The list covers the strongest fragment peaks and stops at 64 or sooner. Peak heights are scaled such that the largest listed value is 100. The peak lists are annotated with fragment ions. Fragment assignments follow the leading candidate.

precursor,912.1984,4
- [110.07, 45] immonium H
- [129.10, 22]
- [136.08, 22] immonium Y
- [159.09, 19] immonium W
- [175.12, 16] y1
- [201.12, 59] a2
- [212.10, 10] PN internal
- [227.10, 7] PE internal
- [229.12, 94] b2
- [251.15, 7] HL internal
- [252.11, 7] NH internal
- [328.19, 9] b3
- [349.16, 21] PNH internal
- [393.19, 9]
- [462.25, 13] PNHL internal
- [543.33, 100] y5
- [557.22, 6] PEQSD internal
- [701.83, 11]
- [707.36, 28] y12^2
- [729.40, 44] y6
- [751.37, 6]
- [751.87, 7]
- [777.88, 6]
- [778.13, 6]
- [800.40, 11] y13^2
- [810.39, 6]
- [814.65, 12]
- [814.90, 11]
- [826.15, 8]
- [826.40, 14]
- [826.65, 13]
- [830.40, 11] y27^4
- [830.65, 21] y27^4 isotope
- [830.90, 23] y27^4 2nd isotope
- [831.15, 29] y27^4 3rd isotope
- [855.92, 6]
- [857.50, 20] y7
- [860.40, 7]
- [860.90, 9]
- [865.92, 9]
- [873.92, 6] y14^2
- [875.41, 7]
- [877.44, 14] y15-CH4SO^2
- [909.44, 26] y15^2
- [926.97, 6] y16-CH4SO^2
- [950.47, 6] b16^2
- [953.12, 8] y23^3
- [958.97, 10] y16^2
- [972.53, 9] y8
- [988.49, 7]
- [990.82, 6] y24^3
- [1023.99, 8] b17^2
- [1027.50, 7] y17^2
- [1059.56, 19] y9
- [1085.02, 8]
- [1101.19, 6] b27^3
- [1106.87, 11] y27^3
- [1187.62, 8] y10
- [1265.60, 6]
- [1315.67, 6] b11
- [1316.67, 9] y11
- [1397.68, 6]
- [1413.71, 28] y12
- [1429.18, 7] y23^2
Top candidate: DLVPNHLSYYLYNHVAM[+15.9949]WPEQSDKWPTAVR
Certainty: confident, 99%
Calculated mass: 3644.7511 Da
Explained intensity: 81%
Source protein: Leucine--tRNA ligase, cytoplasmic (LARS1, Q9P2J5)
Protein's organism: Homo sapiens
Measured neutral mass: 3644.764 Da

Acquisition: organism=Homo sapiens. Conditions of this sample: strain: HEK293; material: cells; fraction: 06. Proteolysis was carried out with trypsin. Ions fragmented via HCD.